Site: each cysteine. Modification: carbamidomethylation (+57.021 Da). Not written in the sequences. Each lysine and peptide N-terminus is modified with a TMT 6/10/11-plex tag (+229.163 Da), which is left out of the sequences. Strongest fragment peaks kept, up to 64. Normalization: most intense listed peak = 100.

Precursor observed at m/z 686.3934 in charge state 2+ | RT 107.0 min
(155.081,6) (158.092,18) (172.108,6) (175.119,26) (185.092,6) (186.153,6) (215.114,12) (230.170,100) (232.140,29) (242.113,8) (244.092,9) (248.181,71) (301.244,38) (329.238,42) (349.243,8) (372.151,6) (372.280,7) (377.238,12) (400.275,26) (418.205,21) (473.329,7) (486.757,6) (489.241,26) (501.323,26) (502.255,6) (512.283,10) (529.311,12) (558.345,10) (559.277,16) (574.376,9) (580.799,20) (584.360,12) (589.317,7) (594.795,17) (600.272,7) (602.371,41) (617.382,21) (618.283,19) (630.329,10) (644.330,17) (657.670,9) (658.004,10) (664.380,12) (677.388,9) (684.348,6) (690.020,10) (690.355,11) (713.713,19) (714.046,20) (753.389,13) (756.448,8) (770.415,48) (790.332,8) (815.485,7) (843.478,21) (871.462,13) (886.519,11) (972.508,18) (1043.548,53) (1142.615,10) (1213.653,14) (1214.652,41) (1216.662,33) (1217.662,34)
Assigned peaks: 155.081 (int(PG)), 158.092 (y(1)-NH3), 175.119 (y(1)), 185.092 (int(SP)), 215.114 (y(2)-NH3), 230.170 (cleaved tag), 232.140 (y(2)), 242.113 (int(PGS)), 301.244 (a(1)), 329.238 (b(1)), 372.280 (a(2)), 400.275 (b(2)), 473.329 (a(3)), 486.757 (y(10)^2+), 501.323 (b(3)), 512.283 (y(5)-NH3), 529.311 (y(5)), 574.376 (a(4)), 584.360 (b(4)-H2O), 602.371 (b(4)), 677.388 (precursor-H2O^2+), 753.389 (y(8)-NH3), 756.448 (b(6)), 770.415 (y(8)), 815.485 (a(7)), 843.478 (b(7)), 871.462 (y(9)), 972.508 (y(10)), 1043.548 (y(11))
Top candidate: VATTPGSPSLGR
How sure: 0.99
Molecular formula: C56[13C]4H103N16[15N]O19; Mass error: +0.1 ppm; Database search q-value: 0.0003; Protein's organism: Homo sapiens; Order taken from the database: P5-G6, P8-L10

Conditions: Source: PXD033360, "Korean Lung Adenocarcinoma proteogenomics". Derived from Homo sapiens. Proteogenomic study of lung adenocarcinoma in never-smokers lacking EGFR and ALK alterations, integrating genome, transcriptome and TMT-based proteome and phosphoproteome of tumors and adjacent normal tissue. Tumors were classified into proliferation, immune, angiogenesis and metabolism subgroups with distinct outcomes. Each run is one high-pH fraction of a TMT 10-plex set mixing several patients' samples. Sample conditions: material: lung tissue; clinical group: never-smoker lung adenocarcinoma without EGFR or ALK alteration; extract: tryptic peptides, high-pH reversed-phase fraction, global proteome; fraction: 20. Digest: trypsin. Spectra were acquired by HCD fragmentation; the instrument was Q Exactive.